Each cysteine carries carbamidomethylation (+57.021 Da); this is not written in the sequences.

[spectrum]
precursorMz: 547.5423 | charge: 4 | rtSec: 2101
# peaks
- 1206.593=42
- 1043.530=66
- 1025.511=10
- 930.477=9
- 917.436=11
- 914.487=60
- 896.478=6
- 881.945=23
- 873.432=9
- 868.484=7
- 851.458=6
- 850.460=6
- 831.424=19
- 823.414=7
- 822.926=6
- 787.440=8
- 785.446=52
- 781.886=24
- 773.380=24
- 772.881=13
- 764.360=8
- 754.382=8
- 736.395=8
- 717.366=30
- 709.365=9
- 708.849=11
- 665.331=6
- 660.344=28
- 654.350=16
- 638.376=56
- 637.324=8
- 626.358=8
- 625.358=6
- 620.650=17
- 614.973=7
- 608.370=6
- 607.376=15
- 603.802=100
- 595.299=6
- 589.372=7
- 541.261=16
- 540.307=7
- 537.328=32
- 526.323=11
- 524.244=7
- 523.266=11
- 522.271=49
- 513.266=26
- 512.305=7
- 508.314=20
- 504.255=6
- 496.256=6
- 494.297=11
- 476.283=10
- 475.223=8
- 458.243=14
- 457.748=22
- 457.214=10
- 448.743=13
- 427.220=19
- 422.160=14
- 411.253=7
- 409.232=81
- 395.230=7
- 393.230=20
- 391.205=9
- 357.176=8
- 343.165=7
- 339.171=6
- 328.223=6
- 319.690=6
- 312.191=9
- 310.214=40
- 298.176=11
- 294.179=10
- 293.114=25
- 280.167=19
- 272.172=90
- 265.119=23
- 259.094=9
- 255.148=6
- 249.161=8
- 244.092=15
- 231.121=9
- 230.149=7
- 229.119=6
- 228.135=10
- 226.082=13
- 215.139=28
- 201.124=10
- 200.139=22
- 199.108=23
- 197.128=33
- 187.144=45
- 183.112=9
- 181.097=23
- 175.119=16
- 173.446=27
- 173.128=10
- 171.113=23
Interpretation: LTLPTVENLYEEFTKHPR
Probability correct: 99%
Also possible: nothing close
Molecular formula: C100H155N25O30
Monoisotopic mass: 2186.1372 Da
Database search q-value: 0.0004
Residues the ladder does not order: L1-T2
Annotated peaks: y1 175.12, y2 272.17, y3 409.23, y4 537.33, y5 638.38, y5²⁺ 319.69, y6 785.45, y6²⁺ 393.23, y7 914.49, y7²⁺ 457.75, y8 1043.53, y8²⁺ 522.27, y9 1206.59, y9²⁺ 603.80, y10²⁺ 660.34, y11²⁺ 717.37, y12²⁺ 781.89, y13²⁺ 831.42, y14²⁺ 881.95, y15²⁺ 930.48, y15³⁺ 620.65, b2 215.14, b3 328.22, b5 526.32, b8 868.48, y2-NH3 255.15, y7-H2O 896.48, y7-H2O²⁺ 448.74, y8-H2O 1025.51, y8-H2O²⁺ 513.27, y11-NH3²⁺ 708.85, y12-H2O²⁺ 772.88, y12-NH3²⁺ 773.38, y14-NH3²⁺ 873.43, b2-H2O 197.13, b3-H2O 310.21, b5-H2O 508.31, b8-NH3 851.46, a2 187.14, int PT-CO 171.11, int TV-CO 173.13, int PT-H2O 181.10, int TV-H2O 183.11, int PT 199.11, int NL-CO 200.14, int TV 201.12, int EN-H2O 226.08, int NL 228.14, int VE 229.12, int TK 230.15, int EN 244.09, int EE 259.09, int YE-CO 265.12, int PTV-H2O 280.17, int YE 293.11, int PTV 298.18, int TLP 312.19, int ENL-H2O 339.17, int VEN 343.17, int ENL 357.18, int YEE 422.16, int PTVE 427.22, int PTVEN 541.26, int PTVENL 654.35

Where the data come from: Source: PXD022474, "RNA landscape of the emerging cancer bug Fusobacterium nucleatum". Sample: Fusobacterium nucleatum subsp. nucleatum ATCC 23726. The sample: strain: ATCC 23726. The digesting enzyme was trypsin. MS/MS on Orbitrap Fusion, fragmentation by HCD.